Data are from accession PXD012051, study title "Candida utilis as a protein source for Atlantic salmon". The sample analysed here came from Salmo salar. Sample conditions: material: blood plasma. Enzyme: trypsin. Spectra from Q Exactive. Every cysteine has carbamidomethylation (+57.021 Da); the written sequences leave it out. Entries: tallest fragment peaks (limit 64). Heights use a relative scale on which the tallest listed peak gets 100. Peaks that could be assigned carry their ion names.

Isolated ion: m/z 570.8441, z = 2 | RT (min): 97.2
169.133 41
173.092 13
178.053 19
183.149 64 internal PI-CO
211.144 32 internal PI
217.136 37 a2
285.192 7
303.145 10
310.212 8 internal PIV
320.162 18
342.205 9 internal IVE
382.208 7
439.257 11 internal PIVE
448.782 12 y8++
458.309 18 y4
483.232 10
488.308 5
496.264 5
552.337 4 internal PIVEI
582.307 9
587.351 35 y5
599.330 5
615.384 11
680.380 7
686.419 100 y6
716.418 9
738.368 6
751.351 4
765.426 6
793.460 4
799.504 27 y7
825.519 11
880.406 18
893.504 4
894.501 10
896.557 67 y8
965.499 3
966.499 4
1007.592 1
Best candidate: LMPIVEIVRA
Estimated probability: 0.99
Other contenders: none in contention
Modified residues: none
Formula: C52H93N13O13S
Theoretical neutral mass: 1139.6737 Da
Precursor error: -0.0 ppm
Backbone bonds with an ion: 5 of 9
Cleavage: one end was not made by the enzyme
Order not fixed by the main ion series: L1-M2, I7-A10